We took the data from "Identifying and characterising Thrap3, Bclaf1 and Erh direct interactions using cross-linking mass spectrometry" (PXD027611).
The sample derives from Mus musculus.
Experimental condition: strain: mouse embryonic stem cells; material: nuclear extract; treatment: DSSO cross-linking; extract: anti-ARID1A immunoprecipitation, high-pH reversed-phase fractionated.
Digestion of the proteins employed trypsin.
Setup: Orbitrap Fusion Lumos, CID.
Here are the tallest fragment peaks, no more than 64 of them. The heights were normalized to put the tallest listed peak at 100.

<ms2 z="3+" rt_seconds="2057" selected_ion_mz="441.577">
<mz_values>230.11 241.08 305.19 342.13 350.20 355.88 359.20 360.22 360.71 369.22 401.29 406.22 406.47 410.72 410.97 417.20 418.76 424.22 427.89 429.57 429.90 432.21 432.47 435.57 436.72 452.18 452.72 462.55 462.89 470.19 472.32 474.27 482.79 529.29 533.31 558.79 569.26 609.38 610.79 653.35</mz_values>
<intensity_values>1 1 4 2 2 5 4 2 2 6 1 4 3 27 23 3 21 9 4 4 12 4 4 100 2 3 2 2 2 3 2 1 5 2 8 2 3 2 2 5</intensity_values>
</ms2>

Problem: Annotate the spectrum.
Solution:
y3 +LLR: 401.29
y4 +A: 472.32
y5 +H: 609.38
y5^2+: 305.19
y6^2+ +Q: 369.22
y7^2+ +V: 418.76
y8^2+ +Q: 482.79
y9^2+ +T: 533.31
y9^3+: 355.88
y6-NH3^2+: 360.71
y8-NH3^2+: 474.27
b2-NH3: 241.08
b3-NH3: 342.13
b4-NH3: 470.19
b5-NH3: 569.26
b7-H2O^2+: 417.20
b8-H2O^2+: 452.72
a2: 230.11
p-H2O^3+: 435.57

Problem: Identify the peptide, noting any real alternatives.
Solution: QETQVQHALLR (99%)